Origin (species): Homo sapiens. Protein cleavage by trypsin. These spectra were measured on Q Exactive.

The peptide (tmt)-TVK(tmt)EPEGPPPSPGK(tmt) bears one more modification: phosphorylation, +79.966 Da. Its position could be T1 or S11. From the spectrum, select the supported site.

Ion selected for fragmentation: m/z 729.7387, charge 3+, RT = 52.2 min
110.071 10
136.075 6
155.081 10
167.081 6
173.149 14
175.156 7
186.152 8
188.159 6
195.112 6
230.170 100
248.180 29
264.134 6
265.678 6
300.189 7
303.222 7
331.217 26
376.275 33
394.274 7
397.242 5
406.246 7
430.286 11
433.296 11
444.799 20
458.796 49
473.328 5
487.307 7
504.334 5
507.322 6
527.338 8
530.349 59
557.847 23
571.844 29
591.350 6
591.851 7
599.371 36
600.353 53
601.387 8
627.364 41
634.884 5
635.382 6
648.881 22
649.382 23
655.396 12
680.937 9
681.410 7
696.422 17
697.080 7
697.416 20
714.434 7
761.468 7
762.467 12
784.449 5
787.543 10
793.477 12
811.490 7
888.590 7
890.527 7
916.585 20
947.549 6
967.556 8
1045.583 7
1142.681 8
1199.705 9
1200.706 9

The location is S11: (tmt)-TVK(tmt)EPEGPPPS(ph)PGK(tmt). What is seen for b1 at 331.217, b4++ at 458.796 and b6++ at 571.844 fits S11 and does not fit T1.

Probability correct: 0.99
Fragment assignments:
intact tag 230.17
y3 530.35
b7++ 600.35
b4++ 458.80
y4-H3PO4 599.37
y1 376.28
b6++ 571.84
b1 331.22
b8++ M+1 649.38
b8++ 648.88
b4 916.59
y5-H3PO4 696.42
y6-H3PO4 793.48
y2 433.30
b2 430.29
b3 787.54
int. GP 155.08
b7 M+1 1200.71
b7 1199.71
b6 1142.68
y7-H3PO4 890.53
a1 303.22
a4 888.59
prec-H3PO4+++ 697.08
b7-H2O++ M+1 591.85
b3++ 394.27
int. K(tmt)E 487.31
y4-H3PO4++ 300.19
b7-H2O++ 591.35
y8-H3PO4 947.55
b5++ 507.32
y3++ 265.68
int. PP 195.11
y6-H3PO4++ 397.24